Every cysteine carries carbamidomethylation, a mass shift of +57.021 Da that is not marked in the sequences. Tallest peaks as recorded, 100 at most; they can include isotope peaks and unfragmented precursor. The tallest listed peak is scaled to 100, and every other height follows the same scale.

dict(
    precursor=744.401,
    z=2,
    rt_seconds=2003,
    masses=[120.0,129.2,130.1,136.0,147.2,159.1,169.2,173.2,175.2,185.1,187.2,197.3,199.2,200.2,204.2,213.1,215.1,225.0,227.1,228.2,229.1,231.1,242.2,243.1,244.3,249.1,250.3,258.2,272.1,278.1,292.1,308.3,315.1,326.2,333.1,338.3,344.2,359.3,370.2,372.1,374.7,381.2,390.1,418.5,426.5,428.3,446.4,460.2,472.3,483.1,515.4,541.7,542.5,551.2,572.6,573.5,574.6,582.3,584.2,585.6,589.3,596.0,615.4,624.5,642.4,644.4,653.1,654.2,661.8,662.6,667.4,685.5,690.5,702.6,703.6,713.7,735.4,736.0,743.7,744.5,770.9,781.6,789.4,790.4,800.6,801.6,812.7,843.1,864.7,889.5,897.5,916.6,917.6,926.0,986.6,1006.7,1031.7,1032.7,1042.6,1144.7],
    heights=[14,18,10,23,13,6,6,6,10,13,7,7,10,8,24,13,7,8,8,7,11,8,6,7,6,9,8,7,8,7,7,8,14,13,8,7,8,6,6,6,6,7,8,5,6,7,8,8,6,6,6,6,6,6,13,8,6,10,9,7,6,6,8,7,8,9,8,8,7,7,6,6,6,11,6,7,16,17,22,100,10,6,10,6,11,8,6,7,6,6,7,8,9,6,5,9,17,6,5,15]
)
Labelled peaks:
  129.2 y1-H2O
  147.2 y1
  187.2 y2-NH3
  204.2 y2
  213.1 b2-H2O
  231.1 b2
  326.2 b3-H2O
  333.1 y3
  344.2 b3
  428.3 y4-H2O
  446.4 y4
  735.4 prec-H2O++
  781.6 b7-NH3
  789.4 y7
  790.4 y7 isotope
  917.6 y8
  1031.7 y9
  1032.7 y9 isotope
  1042.6 b9
  1144.7 y10
Proposed sequence: ETILNKVEDIEGK
Reliability: 0.99
PTMs: none
Theoretical neutral mass: 1486.7879 Da
Intensity explained: 23%
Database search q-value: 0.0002
From protein: Elongation factor G (fusA, P57593)
Measured neutral mass: 1486.787 Da

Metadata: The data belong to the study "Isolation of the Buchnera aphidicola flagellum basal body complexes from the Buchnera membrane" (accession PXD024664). This sample is of Buchnera aphidicola str. APS (Acyrthosiphon pisum) origin. Sample conditions: strain: APS (symbiont of Acyrthosiphon pisum); material: Buchnera cells isolated from pea aphids; host: Acyrthosiphon pisum line LSR1, 4th instar. Enzyme used for proteolysis: trypsin. Note that the instrument was Orbitrap Fusion. Fragment m/z values are accurate only to about 0.5.